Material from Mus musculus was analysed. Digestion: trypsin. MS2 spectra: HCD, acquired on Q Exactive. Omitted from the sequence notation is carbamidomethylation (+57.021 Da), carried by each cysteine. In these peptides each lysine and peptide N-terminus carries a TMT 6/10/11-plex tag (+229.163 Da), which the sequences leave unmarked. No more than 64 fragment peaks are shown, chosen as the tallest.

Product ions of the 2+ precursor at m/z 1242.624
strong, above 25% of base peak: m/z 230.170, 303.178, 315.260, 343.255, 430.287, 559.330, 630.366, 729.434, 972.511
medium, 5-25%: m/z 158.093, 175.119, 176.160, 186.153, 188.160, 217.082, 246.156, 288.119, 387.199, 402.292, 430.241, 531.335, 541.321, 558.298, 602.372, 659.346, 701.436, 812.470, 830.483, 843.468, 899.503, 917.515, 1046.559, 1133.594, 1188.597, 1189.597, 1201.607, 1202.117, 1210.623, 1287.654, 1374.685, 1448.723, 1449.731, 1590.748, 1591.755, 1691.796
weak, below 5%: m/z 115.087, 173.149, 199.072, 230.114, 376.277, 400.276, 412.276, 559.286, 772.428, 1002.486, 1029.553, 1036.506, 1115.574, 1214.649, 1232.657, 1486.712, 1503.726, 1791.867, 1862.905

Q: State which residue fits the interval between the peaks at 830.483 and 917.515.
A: Difference 87.032, in line with serine (S) (residue mass 87.032).

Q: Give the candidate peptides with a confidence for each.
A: {"LSEAVTSESVTDEAITQTM[+15.9949]AR": 0.99}

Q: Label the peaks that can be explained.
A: 158.093 y1-17, 175.119 y1, 199.072 int(SE-18), 217.082 int(SE), 230.114 int(TQ), 230.170 whole tag, 246.156 y2, 288.119 int(SEA), 315.260 a1, 343.255 b1, 402.292 a2, 412.276 b2-18, 430.241 y4-64, 430.287 b2, 531.335 a3, 541.321 b3-18, 558.298 y5-64, 559.330 b3, 602.372 a4, 630.366 b4, 659.346 y6-64, 701.436 a5, 729.434 b5, 772.428 y7-64, 812.470 b6-18, 830.483 b6, 843.468 y8-64, 899.503 b7-18, 917.515 b7, 972.511 y9-64, 1036.506 y9, 1046.559 b8, 1115.574 b9-18, 1133.594 b9, 1210.623 precursor-64(2+), 1214.649 b10-18, 1232.657 b10, 1287.654 y12-64, 1374.685 y13-64, 1448.723 b12, 1449.731 b12 M+1, 1503.726 y14-64

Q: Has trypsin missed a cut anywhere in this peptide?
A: No missed sites.

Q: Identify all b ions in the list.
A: b1, b2, b3, b4, b5, b6, b7, b8, b9, b10 and b12.

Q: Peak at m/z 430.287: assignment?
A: What appears at m/z 430.287 is b2, namely the first 2 residues (LS), charge 1+.

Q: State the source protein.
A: Threonine synthase-like 2 (Thnsl2, Q80W22), residues 360 to 380.